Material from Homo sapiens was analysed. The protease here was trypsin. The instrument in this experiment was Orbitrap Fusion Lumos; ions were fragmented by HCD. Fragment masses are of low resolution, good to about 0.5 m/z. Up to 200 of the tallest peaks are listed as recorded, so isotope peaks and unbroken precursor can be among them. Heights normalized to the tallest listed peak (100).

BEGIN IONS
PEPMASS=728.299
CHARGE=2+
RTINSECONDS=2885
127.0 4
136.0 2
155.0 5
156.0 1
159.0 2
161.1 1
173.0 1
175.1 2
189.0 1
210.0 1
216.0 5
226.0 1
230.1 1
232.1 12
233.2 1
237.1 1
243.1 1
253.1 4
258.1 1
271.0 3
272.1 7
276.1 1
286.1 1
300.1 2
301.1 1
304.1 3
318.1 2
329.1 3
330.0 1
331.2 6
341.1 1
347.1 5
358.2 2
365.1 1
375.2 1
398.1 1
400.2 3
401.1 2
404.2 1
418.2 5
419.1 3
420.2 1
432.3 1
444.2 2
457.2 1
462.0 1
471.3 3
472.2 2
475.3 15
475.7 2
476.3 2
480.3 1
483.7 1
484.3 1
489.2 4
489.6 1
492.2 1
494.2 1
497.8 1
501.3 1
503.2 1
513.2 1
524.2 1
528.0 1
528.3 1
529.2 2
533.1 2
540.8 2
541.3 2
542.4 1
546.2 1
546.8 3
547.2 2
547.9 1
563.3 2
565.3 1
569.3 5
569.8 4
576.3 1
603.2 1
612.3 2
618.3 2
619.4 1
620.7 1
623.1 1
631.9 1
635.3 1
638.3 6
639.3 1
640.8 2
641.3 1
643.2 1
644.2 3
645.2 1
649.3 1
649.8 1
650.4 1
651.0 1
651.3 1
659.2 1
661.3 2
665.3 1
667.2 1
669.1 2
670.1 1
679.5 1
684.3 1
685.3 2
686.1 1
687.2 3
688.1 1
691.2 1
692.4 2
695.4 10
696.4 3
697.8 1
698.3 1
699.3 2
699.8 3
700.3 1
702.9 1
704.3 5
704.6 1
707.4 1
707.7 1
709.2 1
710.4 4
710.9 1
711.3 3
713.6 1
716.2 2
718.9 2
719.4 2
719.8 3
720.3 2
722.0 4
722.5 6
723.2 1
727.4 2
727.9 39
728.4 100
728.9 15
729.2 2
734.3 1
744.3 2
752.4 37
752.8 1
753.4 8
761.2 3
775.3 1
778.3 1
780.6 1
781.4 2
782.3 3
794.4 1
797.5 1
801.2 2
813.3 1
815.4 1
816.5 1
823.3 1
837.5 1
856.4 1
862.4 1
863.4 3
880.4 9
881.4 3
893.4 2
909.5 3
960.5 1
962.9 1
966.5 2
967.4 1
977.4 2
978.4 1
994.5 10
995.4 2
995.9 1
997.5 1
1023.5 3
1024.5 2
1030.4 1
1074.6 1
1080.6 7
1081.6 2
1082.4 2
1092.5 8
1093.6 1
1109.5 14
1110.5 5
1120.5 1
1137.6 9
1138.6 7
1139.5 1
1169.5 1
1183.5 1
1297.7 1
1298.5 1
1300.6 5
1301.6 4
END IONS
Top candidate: (+43.01)-DGMDNQGGYGSVGR
Probability: 0.80
Competing matches: none of these (0.20)
Observed mass: 1454.583 Da
Identified fragments: 136.0 immonium Y, 159.0 b1, 175.1 y1, 216.0 b2, 232.1 y2, 329.1 b3-18, 331.2 y3, 347.1 b3, 400.2 y4-18, 418.2 y4, 457.2 y5-18, 475.3 y5, 576.3 b5, 638.3 y6, 639.3 y6 M+1, 687.2 b6-17, 688.1 b6-17 M+1, 695.4 y7, 696.4 y7 M+1, 704.3 b6, 752.4 y8, 761.2 b7, 801.2 b8-17, 862.4 y9-18, 863.4 y9-17, 880.4 y9, 881.4 y9 M+1, 994.5 y10, 995.4 y10 M+1, 1092.5 y11-17, 1093.6 y11-17 M+1, 1109.5 y11, 1110.5 y11 M+1